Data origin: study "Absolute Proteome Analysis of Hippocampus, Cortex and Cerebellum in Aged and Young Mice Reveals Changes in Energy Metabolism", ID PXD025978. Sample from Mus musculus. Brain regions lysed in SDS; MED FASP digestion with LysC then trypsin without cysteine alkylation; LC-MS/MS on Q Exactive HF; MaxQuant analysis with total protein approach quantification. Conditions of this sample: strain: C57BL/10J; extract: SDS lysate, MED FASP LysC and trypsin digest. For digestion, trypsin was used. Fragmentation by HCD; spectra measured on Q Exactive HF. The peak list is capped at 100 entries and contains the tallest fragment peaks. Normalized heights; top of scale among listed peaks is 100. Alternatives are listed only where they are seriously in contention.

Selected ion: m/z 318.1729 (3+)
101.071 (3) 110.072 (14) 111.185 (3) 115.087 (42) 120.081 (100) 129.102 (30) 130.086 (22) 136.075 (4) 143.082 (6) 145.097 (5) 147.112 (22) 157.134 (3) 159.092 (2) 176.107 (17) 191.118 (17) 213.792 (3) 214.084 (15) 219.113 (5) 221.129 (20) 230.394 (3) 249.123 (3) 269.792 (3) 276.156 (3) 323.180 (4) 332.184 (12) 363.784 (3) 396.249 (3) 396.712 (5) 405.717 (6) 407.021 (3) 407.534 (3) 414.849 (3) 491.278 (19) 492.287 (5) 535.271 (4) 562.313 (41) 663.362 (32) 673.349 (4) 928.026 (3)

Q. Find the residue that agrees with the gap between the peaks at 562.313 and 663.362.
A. With a residue mass of 101.048, threonine (T) matches the gap of 101.049.

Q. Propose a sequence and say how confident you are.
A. AAFTAGRMK, very strong

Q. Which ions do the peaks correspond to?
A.
immonium F 120.081
a2 115.087
y5 562.313
y6 663.362
y1-H2O 129.102
y1 147.112
y1-NH3 130.086
internal FT-CO 221.129
y4 491.278
internal AF-CO 191.118
y6^2+ 332.184
b2 143.082
y7^2+ 405.717
y7-H2O^2+ 396.712
internal AF 219.113
y6-H2O^2+ 323.180
internal FT 249.123

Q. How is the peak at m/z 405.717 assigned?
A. m/z 405.717 corresponds to y7^2+, i.e. the last 7 residues (FTAGRMK), charge 2+.